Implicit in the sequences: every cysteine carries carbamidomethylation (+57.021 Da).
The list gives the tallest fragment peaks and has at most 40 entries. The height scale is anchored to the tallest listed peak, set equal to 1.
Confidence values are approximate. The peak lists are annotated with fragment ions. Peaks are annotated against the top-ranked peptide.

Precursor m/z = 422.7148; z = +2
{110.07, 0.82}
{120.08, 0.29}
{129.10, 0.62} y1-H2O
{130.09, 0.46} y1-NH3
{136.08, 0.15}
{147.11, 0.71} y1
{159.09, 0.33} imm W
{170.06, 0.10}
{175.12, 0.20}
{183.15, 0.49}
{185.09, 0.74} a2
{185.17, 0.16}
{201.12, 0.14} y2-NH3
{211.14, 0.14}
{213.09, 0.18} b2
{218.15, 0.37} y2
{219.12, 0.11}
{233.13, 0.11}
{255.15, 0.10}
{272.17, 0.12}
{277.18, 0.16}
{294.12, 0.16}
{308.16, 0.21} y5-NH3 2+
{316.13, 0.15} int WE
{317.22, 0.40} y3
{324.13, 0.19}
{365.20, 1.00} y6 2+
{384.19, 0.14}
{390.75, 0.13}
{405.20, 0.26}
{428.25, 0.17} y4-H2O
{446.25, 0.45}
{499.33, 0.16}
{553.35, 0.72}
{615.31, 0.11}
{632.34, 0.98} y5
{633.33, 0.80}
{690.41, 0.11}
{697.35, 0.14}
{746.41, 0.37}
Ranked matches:
- DPWEVAK	99%
Error: +2.8 ppm | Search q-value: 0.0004

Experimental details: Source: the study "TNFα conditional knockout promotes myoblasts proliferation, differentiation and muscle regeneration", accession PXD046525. This one is from Mus musculus. Recorded for this sample: material: primary myoblasts; genotype: floxed control (Tnf flox); time: 2 days differentiation; extract: cytoplasmic protein fraction. Proteins were cut into peptides with trypsin. Spectra from Orbitrap Exploris 480, fragmentation method HCD.